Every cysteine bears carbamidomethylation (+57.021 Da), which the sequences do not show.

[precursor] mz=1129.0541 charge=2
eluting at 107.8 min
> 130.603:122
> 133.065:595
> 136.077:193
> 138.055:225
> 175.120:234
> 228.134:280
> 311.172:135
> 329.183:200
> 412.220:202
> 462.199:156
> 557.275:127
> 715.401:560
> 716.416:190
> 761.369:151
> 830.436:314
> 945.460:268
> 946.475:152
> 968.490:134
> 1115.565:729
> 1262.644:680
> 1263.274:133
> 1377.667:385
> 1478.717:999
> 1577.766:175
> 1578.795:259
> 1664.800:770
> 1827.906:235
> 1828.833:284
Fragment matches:
m/z 175.120: y1
m/z 715.401: y6
m/z 830.436: y7
m/z 945.460: y8
m/z 1115.565: y10
m/z 1262.644: y11
m/z 1377.667: y12
m/z 1478.717: y13
m/z 1577.766: y14
m/z 1664.800: y15
m/z 1827.906: y16
m/z 228.134: b2
m/z 329.183: b3
m/z 311.172: b3-H2O
m/z 412.220: b4-H2O
m/z 761.369: b7-H2O
m/z 136.077: imm Y
Possible identities:
- LNTTYSVTDFGLDDGEQLLR - 0.99
Elemental formula: C98H153N25O36
Theoretical neutral mass: 2256.0910 Da
Matched intensity: 73%
Cleavages seen: 13 of 19
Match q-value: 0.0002
Order not shown by the fragments: L1-N2, G11-L12, G15-L19

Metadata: Digestion enzyme: trypsin. The mass spectrometer was Q Exactive HF.